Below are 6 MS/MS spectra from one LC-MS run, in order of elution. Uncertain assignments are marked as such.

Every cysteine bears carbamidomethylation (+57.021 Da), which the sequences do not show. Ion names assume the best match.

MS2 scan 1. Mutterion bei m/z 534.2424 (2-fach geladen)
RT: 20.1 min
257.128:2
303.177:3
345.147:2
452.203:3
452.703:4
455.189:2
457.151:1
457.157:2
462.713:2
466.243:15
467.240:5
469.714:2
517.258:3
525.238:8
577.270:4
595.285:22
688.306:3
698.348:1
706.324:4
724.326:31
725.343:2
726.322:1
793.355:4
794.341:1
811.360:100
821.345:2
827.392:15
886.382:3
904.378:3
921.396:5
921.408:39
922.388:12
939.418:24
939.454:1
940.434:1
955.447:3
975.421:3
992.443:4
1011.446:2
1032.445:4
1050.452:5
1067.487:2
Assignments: y2 +QR (303.177), y3 +Y (466.243), y4 +E (595.285), y5 +E (724.326), y6 +S (811.360), y7 +Q (939.418), b3 +GAQ (257.128), y4-H2O (577.270), y5-H2O (706.324), y6-H2O (793.355), y7-H2O (921.408), y7-NH3 (922.388), y8-H2O (992.443), b5-H2O (455.189), prec-H2O 2+ (525.238)
Proposed peptides: {"GAQSEEYQR": 0.99}

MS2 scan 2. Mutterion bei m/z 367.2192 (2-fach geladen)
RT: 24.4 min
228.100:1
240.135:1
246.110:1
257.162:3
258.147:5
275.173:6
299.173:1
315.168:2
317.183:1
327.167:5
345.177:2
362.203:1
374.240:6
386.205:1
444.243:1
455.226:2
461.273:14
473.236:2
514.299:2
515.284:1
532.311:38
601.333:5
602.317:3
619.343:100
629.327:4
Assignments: y2 +QK (275.173), y3 +V (374.240), y4 +S (461.273), y5 +A (532.311), y6 +S (619.343), y2-H2O (257.162), y2-NH3 (258.147), y4-NH3 (444.243), y5-H2O (514.299), y5-NH3 (515.284), y6-H2O (601.333), y6-NH3 (602.317), SAS-H2O internal (228.100), SAS internal (246.110), SVQ internal (315.168), SASV internal (345.177), ASVQ internal (386.205)
Proposed peptides: {"LSASVQK picked at isotope +1": 0.99}

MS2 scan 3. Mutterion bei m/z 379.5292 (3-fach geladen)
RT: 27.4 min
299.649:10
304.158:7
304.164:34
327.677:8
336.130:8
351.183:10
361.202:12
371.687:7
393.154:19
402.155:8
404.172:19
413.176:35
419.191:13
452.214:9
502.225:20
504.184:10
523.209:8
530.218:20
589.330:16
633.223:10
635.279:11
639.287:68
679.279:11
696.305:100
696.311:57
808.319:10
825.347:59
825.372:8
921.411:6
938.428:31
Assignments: y2 +ER (304.164), y3 +D (419.191), y4 +T[Dehydrated] (502.225), y5 +H (639.287), y6 +G (696.305), y7 +E (825.347), y7 2+ (413.176), y8 +L (938.428), y3-NH3 (402.155), y6-NH3 (679.279), y7-NH3 (808.319), y7-H2O 2+ (404.172), y8-NH3 (921.411), HT[Dehydrated]D internal (336.130), GHT[Dehydrated]D internal (393.154)
Proposed peptides: {"VVLEGHT[Dehydrated]DER": 0.80, "VVLEGHTD[Dehydrated]ER": 0.05}
The peaks do not settle the modification site.

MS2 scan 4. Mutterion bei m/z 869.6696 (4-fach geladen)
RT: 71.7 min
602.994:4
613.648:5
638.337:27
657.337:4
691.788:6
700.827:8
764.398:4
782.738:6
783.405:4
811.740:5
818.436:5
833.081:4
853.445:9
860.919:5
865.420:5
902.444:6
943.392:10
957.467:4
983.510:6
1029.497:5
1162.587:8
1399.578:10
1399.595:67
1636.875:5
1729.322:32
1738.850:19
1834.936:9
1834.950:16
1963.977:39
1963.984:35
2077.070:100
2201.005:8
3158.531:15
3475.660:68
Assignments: y9 (943.392), y14 (1399.595), y21 (2201.005), b10 (1162.587), b11 2+ +L (638.337), b15 2+ (853.445), b16 +E (1834.936), b17 +E (1963.977), b18 +L (2077.070), b26 3+ (957.467), b28 3+ +SE (1029.497), y14-NH3 2+ (691.788), prec-NH3 4+ (865.420), prec (3475.660)
Proposed peptides: {"LDRPEHETLALPYVAEELPNGSTSYSSEAN[Deamidated]GK": 0.65, "LDRPEHETLALPYVAEELPN[Deamidated]GSTSYSSEANGK": 0.10}
The peaks do not settle the modification site.

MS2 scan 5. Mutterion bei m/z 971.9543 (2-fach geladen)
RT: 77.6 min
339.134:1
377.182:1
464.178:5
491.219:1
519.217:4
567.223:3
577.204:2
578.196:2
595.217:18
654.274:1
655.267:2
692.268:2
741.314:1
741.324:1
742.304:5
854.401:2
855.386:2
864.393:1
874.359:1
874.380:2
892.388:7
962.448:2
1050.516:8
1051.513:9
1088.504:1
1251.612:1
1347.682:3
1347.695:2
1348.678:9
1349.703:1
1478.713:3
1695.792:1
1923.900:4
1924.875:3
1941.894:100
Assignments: y3 +N[Deamidated]SR (377.182), y5 +YD (655.267), y6 +S (742.304), y7 +L (855.386), y9 +PV (1051.513), y11 +SL (1251.612), y12 +P (1348.678), b4 (464.178), b5 +M (595.217), b6 +P (692.268), b8 +SL (892.388), b10 +PV (1088.504), b5-H2O (577.204), b5-NH3 (578.196), b8-H2O (874.380), a5 (567.223), a8 (864.393)
Proposed peptides: {"YGDQMPSLPVLSYDN[Deamidated]SR": 0.85}

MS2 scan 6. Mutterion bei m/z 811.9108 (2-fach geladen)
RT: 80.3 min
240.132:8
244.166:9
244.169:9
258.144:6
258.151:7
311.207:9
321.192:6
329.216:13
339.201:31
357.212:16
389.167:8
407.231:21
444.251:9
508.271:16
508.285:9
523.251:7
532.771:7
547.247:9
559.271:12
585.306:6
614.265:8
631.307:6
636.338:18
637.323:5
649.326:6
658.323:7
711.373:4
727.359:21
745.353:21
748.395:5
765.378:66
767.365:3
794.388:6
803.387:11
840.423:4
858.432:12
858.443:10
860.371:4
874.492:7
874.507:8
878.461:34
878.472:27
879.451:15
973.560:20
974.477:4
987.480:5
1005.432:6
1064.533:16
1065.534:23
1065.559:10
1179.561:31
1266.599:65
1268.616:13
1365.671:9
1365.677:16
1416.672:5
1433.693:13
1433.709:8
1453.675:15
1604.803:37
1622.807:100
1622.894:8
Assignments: y2 +PK (244.166), y3 +Y (407.231), y4 +T (508.271), y5 +Q (636.338), y6 +E (765.378), y7 +I (878.461), y8 +W (1064.533), y8 2+ (532.771), y9 +D (1179.561), y10 +S (1266.599), y11 +V (1365.671), b3 +GIS (258.144), b4 +V (357.212), b5 +S (444.251), b6 +D (559.271), b7 +W (745.353), b8 +I (858.432), b9 +E (987.480), b3-H2O (240.132), b4-H2O (339.201), b8-H2O (840.423), a4 (329.216), prec-NH3 2+ (803.387), prec (1622.807), SVSD internal (389.167)
Proposed peptides: {"GISVSDWIEQTYPK": 0.99}

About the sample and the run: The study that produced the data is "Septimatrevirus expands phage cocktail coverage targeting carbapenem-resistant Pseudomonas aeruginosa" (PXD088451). Septimatrevirus and Pbunavirus phages were isolated and characterized for host range against carbapenem-resistant Pseudomonas aeruginosa, cytotoxicity and cocktail stability. Proteomics was used to characterize a purified phage preparation (virion proteins); a single run is deposited. The enzyme used for digestion was trypsin. Mass spectrometer used: timsTOF HT.